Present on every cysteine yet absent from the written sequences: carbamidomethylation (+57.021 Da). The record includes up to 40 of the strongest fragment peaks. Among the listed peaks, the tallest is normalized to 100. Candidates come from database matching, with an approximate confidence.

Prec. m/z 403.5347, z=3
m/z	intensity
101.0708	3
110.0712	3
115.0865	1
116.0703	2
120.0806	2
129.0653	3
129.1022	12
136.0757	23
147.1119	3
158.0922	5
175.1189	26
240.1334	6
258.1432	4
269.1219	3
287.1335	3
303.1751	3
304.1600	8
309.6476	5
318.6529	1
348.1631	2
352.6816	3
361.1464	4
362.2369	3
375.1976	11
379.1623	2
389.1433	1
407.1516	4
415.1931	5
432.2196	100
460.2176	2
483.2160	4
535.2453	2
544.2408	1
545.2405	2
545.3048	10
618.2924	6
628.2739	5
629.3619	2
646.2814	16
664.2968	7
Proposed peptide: EKEGGYIGAER, 0.99
PTMs: none
Calculated monoisotopic mass: 1207.5833 Da
Intensity explained: 76%
Precursor neutral mass: 1207.582 Da
Identified fragments:
m/z 101.0708: int(GA-CO)
m/z 129.0653: int(GA)
m/z 136.0757: immonium Y
m/z 158.0922: y1-NH3
m/z 175.1189: y1
m/z 240.1334: b2-H2O
m/z 258.1432: b2
m/z 287.1335: y2-NH3
m/z 304.1600: y2
m/z 375.1976: y3
m/z 415.1931: y4-NH3
m/z 432.2196: y4
m/z 483.2160: b5-H2O
m/z 545.3048: y5
m/z 646.2814: b6-H2O
m/z 664.2968: b6

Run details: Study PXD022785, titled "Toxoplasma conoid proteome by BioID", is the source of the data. Biological source: Toxoplasma gondii RH. Recorded for this sample: strain: RH Δku80 TATi; material: tachyzoites; treatment: biotin; dose: 150 µM; time: 24 h; medium: ED1 medium in human foreskin fibroblasts; extract: streptavidin pulldown. Proteins were cut into peptides with trypsin. Instrument of acquisition: Q Exactive.